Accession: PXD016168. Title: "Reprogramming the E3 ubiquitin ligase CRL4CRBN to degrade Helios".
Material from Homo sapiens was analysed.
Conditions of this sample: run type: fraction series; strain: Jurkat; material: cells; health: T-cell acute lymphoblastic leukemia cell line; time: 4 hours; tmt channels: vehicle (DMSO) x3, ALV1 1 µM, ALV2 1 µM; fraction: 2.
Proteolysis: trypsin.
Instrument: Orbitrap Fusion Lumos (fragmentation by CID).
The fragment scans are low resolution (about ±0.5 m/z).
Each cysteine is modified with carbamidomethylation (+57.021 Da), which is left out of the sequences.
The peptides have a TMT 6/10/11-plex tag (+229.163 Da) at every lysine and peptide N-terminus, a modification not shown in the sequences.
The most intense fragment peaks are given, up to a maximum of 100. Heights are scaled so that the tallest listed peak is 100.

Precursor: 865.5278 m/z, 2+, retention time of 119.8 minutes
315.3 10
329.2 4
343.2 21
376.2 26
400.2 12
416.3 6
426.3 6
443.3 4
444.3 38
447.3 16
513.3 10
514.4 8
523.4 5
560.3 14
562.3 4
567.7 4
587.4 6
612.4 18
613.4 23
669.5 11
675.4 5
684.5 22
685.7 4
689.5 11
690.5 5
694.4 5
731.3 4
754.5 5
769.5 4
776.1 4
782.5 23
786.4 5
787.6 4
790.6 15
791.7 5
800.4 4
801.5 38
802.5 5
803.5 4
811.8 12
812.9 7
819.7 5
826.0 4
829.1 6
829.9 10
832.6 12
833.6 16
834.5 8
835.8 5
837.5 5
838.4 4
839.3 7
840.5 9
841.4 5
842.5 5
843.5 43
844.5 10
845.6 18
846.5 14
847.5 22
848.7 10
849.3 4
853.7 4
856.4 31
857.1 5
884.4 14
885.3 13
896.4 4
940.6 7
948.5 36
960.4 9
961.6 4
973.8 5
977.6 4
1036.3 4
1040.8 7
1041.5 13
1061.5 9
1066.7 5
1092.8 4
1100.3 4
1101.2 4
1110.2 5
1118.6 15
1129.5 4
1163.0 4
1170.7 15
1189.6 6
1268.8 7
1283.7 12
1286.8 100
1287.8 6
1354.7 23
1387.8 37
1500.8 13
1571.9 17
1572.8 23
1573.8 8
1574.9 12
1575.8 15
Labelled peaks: 376.2 -> y1 +K; 447.3 -> y2 +A; 560.3 -> y3 +I; 689.5 -> y4 +E; 790.6 -> y5 +T; 948.5 -> y7 +SA; 1118.6 -> y9 +GI; 1189.6 -> y10 +A; 1286.8 -> y11 +P; 1387.8 -> y12 +T; 694.4 -> y12++; 343.2 -> b1 +L; 444.3 -> b2 +T; 612.4 -> b4 +PA; 669.5 -> b5 +G; 782.5 -> b6 +I; 940.6 -> b8 +SA; 1041.5 -> b9 +T; 1170.7 -> b10 +E; 1283.7 -> b11 +I; 1354.7 -> b12 +A; 843.5 -> y6-H2O; 1268.8 -> y11-H2O; 426.3 -> b2-H2O; 523.4 -> b3-H2O; 315.3 -> a1; 416.3 -> a2; 513.3 -> a3; 754.5 -> a6; 856.4 -> parent-H2O++; 690.5 -> y4 13C; 791.7 -> y5 13C; 1287.8 -> y11 13C
Likeliest peptide: LTPAGISATEIAK
Match confidence: confident, 99%
Mods: only the fixed ones | Molecular formula: C72[13C]8H138N16[15N]2O23 | Mass error: +1.1 ppm | Intensity explained: 51% | Bond coverage: 11 of 12 | Source protein: PR domain zinc finger protein 2 (PRDM2, Q13029) | Position in protein: 701-713